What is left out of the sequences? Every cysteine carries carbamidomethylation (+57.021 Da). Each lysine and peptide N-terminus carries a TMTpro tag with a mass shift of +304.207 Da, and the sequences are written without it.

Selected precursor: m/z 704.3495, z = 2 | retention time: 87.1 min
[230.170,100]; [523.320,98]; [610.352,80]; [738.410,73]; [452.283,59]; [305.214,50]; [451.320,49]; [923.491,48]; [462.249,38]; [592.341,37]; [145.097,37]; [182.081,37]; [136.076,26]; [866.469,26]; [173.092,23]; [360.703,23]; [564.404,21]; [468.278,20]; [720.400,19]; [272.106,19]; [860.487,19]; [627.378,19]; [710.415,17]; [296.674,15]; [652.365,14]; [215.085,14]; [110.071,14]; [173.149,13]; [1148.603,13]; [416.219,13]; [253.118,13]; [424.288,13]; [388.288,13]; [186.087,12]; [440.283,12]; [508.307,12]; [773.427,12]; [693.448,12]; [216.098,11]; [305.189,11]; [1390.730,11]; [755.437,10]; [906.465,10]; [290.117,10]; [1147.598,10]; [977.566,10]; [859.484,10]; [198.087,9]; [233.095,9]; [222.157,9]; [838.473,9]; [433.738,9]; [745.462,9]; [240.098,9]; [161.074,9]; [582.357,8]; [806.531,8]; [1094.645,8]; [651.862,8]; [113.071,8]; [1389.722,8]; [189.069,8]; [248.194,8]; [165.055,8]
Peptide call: FASQQGMTAY (0.99)
Elemental formula: C56[13C]7H95N13[15N]2O19S
Monoisotopic mass: 1406.6825 Da
Matched intensity: 48%
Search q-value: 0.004
Organism: Homo sapiens
Fragment annotation:
523.320 → b2+
610.352 → b3+
738.410 → b4+
452.283 → b1+
305.214 → tag ion
923.491 → b6+
592.341 → b3-H2O+
182.081 → y1+
136.076 → imm. Y
866.469 → b5+
720.400 → b4-H2O+
272.106 → internal-GMT-H2O
710.415 → a4+
253.118 → y2+
424.288 → a1+
906.465 → b6-NH3+
290.117 → internal-GMT
838.473 → a5+
582.357 → a3+

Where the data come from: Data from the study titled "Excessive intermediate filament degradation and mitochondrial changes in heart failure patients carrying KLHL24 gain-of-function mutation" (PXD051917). The sample under study is from Homo sapiens. The digesting enzyme was trypsin. Mass spectrometer Orbitrap Exploris 480, fragmentation HCD.